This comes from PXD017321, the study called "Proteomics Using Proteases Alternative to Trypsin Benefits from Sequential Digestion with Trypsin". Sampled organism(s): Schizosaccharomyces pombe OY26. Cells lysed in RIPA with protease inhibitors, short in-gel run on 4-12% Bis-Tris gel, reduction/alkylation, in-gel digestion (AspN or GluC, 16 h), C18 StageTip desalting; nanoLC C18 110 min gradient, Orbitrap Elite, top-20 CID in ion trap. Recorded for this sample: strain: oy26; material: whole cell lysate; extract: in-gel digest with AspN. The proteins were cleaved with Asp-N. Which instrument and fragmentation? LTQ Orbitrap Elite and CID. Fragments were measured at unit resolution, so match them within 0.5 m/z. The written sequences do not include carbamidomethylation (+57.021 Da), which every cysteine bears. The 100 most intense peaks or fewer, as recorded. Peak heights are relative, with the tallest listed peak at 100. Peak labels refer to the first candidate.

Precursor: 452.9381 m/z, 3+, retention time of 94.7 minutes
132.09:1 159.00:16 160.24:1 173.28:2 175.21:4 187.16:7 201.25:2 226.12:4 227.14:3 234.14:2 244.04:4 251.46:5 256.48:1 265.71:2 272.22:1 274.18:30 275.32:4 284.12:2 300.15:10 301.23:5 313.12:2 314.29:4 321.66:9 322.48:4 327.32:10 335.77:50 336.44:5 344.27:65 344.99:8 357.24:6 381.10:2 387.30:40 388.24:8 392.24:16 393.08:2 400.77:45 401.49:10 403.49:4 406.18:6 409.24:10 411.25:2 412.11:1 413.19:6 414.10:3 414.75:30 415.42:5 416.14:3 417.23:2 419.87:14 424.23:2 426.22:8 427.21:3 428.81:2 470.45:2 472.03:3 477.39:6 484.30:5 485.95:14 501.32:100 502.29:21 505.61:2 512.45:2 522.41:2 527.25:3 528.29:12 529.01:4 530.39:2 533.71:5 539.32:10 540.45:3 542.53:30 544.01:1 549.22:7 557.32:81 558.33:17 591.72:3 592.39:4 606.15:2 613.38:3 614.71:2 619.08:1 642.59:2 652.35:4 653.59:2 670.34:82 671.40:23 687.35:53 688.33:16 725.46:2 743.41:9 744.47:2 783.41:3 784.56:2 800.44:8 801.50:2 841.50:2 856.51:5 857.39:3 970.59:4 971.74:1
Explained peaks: 501.32 y4, 670.34 b6, 557.32 b5 or y9++, 344.27 y5++, 687.35 y5, 335.77 b6++, 400.77 y6++, 387.30 y3, 274.18 y2, 542.53 b9++, 414.75 y10+++, 671.40 b6 isotope, 502.29 y4 isotope, 688.33 y5 isotope, 159.00 imm W, 485.95 b8++, 419.87 b7-H2O++, 539.32 b5-H2O, 388.24 y3 isotope, 800.44 y6, 426.22 b4-H2O, 856.51 b7, 484.30 y4-NH3, 970.59 b8, 244.04 b2, 175.21 y1, 226.12 b2-H2O, 540.45 b5-H2O isotope, 857.39 b7 isotope, 801.50 y6 isotope, 971.74 b8 isotope
Candidates: {"DKSIILWNLVR": "99%"}
Mods: none
Mass error: -0.0 ppm
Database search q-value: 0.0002
Neutral mass: 1355.792 Da